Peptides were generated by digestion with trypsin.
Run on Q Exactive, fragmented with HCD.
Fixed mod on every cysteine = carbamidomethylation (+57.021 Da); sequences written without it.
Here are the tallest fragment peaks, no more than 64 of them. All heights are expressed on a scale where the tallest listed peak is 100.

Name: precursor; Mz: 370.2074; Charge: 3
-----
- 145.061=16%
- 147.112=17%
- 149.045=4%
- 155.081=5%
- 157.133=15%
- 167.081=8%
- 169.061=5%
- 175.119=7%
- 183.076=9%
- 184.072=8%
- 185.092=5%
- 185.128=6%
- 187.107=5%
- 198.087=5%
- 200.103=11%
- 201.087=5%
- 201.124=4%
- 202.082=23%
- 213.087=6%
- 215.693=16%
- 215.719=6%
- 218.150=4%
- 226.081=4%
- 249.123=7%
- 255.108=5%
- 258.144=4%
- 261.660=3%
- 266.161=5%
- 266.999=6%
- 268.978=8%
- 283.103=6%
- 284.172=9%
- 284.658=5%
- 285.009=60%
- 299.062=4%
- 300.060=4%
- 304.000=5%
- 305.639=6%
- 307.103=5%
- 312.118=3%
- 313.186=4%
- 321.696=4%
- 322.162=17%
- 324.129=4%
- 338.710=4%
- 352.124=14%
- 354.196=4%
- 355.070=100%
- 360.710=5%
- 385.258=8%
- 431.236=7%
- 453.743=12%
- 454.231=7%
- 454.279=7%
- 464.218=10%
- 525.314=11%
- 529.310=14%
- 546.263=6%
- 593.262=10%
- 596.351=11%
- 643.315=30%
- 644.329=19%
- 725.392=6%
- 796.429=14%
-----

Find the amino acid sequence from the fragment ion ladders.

With m/z 370.2074 and charge 3+, the precursor has a neutral mass of 1107.600 Da.

In the y series, reading runs from the C-terminus and begins at water plus a proton (19.018):
y1 147.112: +128.094 = K
y2 284.172: +137.060 = H
y4 454.279: +170.107 = tentatively A + V, or G + L/I, order unknown
y5 525.314: +71.035 = A
y6 596.351: +71.037 = A
y7 725.392: +129.041 = E
y8 796.429: +71.037 = A
Delta (MH+ - last y): 312.18 = a stretch that the mass alone does not identify

b-ion ladder, read starting at the N-terminus, from a single proton (1.007):
b2 185.128: +184.121 = tentatively A + L/I, order unknown
b3 313.186: +128.058 = Q

That gives [184.121]QAEAA[170.107]HK; these steps do not settle the rest.

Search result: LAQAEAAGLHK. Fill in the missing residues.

Gap 184.121 -> LA (184.121)
Gap 170.107 -> GL (170.106)
Total: 1107.604 Da calculated, 1107.600 Da from the precursor.

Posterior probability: 0.99
Labelled peaks: 147.11 = y1, 157.13 = a2, 185.13 = b2, 266.16 = y2-H2O, 284.17 = y2, 313.19 = b3, 354.20 = y7-H2O++, 453.74 = y9-H2O++, 454.23 = y9-NH3++, 454.28 = y4, 525.31 = y5, 596.35 = y6, 725.39 = y7, 796.43 = y8